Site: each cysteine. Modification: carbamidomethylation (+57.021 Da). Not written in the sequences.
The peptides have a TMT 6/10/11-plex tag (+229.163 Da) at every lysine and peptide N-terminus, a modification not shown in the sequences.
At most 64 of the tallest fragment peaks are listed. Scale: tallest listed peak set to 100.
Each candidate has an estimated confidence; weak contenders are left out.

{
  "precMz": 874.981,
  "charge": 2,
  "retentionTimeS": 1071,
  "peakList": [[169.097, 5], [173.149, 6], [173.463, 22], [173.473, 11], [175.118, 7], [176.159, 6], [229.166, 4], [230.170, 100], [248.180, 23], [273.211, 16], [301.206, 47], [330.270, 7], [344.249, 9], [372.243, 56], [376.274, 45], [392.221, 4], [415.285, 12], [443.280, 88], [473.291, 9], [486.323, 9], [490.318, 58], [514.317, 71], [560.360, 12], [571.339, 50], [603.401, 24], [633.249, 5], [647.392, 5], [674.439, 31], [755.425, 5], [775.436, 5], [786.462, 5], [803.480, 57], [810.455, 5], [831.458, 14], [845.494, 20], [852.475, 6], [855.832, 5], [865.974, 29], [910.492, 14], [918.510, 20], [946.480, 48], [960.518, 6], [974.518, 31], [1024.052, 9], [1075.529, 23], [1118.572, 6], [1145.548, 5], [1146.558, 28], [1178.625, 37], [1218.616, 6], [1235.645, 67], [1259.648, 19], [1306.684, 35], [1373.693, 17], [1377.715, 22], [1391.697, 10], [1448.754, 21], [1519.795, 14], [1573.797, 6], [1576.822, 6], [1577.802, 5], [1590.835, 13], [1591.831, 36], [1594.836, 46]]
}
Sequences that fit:
1. AAAAGPYDEAINK: 99%
Modifications: only the fixed ones | Formula: C72[13C]8H127N17[15N]2O24 | Calculated mass: 1747.9510 Da | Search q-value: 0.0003 | Organism: Chaetomium thermophilum | Precursor neutral mass: 1747.947 Da
Marked peaks: 376.27 (y1 +K), 490.32 (y2 +N), 603.40 (y3 +I), 674.44 (y4 +A), 803.48 (y5 +E), 918.51 (y6 +D), 1178.63 (y8 +PY), 1235.65 (y9 +G), 1306.68 (y10 +A), 1377.72 (y11 +A), 1448.75 (y12 +A), 301.21 (b1 +A), 372.24 (b2 +A), 443.28 (b3 +A), 514.32 (b4 +A), 571.34 (b5 +G), 831.46 (b7 +PY), 946.48 (b8 +D), 1075.53 (b9 +E), 1146.56 (b10 +A), 1259.65 (b11 +I), 1373.69 (b12 +N), 473.29 (y2-17), 786.46 (y5-17), 1218.62 (y9-17), 273.21 (a1), 344.25 (a2), 415.29 (a3), 486.32 (a4), 1118.57 (a10), 865.97 (parent-18^2), 230.17 (whole tag)

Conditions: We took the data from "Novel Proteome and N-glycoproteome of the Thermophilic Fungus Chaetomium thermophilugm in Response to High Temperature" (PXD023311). The analysed material came from Thermochaetoides thermophila. The sample was digested using trypsin. Mass spectrometer Q Exactive Plus, fragmentation HCD.